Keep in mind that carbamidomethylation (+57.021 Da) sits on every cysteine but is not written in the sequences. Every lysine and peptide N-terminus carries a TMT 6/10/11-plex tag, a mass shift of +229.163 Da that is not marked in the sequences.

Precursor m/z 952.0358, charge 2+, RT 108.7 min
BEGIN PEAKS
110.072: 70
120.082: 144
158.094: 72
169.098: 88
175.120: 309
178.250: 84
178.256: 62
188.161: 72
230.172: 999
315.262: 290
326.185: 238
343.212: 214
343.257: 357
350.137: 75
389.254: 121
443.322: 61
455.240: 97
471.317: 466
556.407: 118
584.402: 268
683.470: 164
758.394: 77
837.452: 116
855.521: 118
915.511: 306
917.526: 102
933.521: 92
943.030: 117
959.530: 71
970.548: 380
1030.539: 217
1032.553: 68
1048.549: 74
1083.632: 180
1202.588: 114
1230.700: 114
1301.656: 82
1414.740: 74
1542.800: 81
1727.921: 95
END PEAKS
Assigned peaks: no assignments
Possible identities: unassigned
Observed mass: 1902.057 Da

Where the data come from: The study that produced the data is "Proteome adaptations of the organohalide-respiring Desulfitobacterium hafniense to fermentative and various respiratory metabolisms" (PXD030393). Sample source (organism): Desulfitobacterium hafniense DCB-2. Sample conditions: strain: DCB-2; material: cells; extract: OFF-Gel peptide fraction; fraction: 01. Digestion protease: trypsin. Setup: Orbitrap Fusion Lumos, HCD.